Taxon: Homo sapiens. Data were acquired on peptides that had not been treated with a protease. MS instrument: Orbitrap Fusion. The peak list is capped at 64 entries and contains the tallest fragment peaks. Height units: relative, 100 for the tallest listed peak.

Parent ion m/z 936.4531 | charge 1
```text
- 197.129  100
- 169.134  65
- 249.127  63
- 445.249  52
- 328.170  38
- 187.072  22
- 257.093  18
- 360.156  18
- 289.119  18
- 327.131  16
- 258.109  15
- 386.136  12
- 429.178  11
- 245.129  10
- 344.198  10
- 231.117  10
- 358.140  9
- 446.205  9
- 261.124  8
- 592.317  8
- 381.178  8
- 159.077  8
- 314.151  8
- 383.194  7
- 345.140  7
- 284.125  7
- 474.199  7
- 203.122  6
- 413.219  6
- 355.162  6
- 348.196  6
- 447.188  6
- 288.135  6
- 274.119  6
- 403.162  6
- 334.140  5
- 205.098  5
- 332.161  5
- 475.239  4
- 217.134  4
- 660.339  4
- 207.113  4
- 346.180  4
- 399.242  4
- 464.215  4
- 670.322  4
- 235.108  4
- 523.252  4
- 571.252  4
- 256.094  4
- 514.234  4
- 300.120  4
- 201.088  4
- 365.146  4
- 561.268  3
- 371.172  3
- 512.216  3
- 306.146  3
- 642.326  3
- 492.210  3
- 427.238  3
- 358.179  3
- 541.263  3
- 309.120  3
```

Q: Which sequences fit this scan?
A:
#1 GEASFPVMV (high, 99%)

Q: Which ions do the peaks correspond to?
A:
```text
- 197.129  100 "unknown"
- 169.134  65 "unknown"
- 249.127  63 "y2"
- 445.249  52 "y4"
- 328.170  38 "int(PVM)"
- 187.072  22 "b2"
- 257.093  18 "unknown"
- 360.156  18 "unknown"
- 289.119  18 "unknown"
- 327.131  16 "b4-H2O"
- 258.109  15 "b3"
- 386.136  12 "unknown"
- 429.178  11 "unknown"
- 245.129  10 "unknown"
- 344.198  10 "int(FPV)"
- 231.117  10 "y2-H2O"
- 358.140  9 "unknown"
- 446.205  9 "unknown"
- 261.124  8 "unknown"
- 592.317  8 "y5"
- 381.178  8 "unknown"
- 159.077  8 "a2"
- 314.151  8 "int(SFP-H2O)"
- 383.194  7 "unknown"
- 345.140  7 "b4"
- 284.125  7 "unknown"
- 474.199  7 "b5-H2O"
- 203.122  6 "unknown"
- 413.219  6 "unknown"
- 355.162  6 "unknown"
- 348.196  6 "y3"
- 447.188  6 "unknown"
- 288.135  6 "int(ASF-H2O)"
- 274.119  6 "unknown"
- 403.162  6 "unknown"
- 334.140  5 "unknown"
- 205.098  5 "unknown"
- 332.161  5 "int(SFP)"
- 475.239  4 "int(FPVM)"
- 217.134  4 "unknown"
- 660.339  4 "unknown"
- 207.113  4 "unknown"
- 346.180  4 "unknown"
- 399.242  4 "unknown"
- 464.215  4 "a5"
- 670.322  4 "b7-H2O"
- 235.108  4 "unknown"
- 523.252  4 "unknown"
- 571.252  4 "b6-H2O"
- 256.094  4 "unknown"
- 514.234  4 "unknown"
- 300.120  4 "unknown"
- 201.088  4 "unknown"
- 365.146  4 "unknown"
- 561.268  3 "unknown"
- 371.172  3 "unknown"
- 512.216  3 "unknown"
- 306.146  3 "int(ASF)"
- 642.326  3 "unknown"
- 492.210  3 "b5"
- 427.238  3 "y4-H2O"
- 358.179  3 "unknown"
- 541.263  3 "unknown"
- 309.120  3 "unknown"
```

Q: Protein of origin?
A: TRPM8 channel-associated factor 1 (TCAF1, Q9Y4C2), residues 33 to 41.

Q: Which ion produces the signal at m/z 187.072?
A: The signal at m/z 187.072 corresponds to b2, namely the first 2 residues (GE), charge 1+.

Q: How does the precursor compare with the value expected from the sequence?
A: Using the theoretical m/z of 936.4495, one obtains an error of +3.8 ppm.